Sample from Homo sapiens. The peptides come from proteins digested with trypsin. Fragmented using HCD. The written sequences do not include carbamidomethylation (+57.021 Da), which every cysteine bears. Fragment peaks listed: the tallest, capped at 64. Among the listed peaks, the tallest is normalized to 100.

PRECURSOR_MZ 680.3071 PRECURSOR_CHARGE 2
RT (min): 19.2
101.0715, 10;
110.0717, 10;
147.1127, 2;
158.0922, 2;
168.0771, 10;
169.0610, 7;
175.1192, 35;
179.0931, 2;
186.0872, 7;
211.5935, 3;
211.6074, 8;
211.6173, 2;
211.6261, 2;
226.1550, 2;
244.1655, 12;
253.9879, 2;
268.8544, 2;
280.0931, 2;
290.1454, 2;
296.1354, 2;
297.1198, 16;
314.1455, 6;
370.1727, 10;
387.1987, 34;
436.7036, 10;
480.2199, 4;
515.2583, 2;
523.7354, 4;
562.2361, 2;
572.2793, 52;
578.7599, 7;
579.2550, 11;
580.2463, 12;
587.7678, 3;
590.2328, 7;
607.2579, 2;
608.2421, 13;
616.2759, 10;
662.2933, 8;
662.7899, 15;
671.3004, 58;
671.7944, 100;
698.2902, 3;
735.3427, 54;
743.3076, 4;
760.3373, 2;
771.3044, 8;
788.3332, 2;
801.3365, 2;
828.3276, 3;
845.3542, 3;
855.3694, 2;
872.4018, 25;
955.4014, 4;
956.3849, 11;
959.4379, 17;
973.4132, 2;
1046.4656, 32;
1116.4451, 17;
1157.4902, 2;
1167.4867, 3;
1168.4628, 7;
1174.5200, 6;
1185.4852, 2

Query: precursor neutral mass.
Applying (m/z − 1.00728) × 2 yields 1358.600 Da.

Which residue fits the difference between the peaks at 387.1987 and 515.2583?
The gap comes to 128.0596. The residue that fits is glutamine (Q), residue mass 128.0586.

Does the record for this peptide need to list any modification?
No, nothing to report.

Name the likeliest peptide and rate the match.
QGQSSHYGQPDR
Match probability: 0.99
Runners-up: none

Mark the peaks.
101.07 = a_1, 110.07 = imm H, 158.09 = a_2, 168.08 = b_2-H2O, 169.06 = b_2-NH3, 175.12 = y_1, 186.09 = b_2, 290.15 = y_2, 296.14 = b_3-H2O, 297.12 = b_3-NH3, 314.15 = b_3, 370.17 = y_3-NH3, 387.20 = y_3, 436.70 = y_7^2, 480.22 = y_8^2, 515.26 = y_4, 523.74 = y_9^2, 572.28 = y_5, 578.76 = y_10-H2O^2, 579.26 = y_10-NH3^2, 587.77 = y_10^2, 607.26 = b_6-H2O, 608.24 = b_6-NH3, 616.28 = y_11^2, 671.30 = parent-H2O^2, 671.79 = parent-NH3^2, 735.34 = y_6, 760.34 = a_7, 771.30 = b_7-NH3, 788.33 = b_7, 828.33 = b_8-NH3, 845.35 = b_8, 855.37 = y_7-NH3, 872.40 = y_7, 955.40 = b_9-H2O, 956.38 = b_9-NH3, 959.44 = y_8, 973.41 = b_9, 1046.47 = y_9, 1157.49 = y_10-NH3, 1167.49 = b_11-H2O, 1168.46 = b_11-NH3, 1174.52 = y_10, 1185.49 = b_11

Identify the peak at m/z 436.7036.
m/z 436.7036 represents y_7^2, namely the last 7 residues (HYGQPDR), charge 2+.

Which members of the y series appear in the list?
y1, y2, y3, y4, y5, y6, y7, y8, y9, y10 and y11.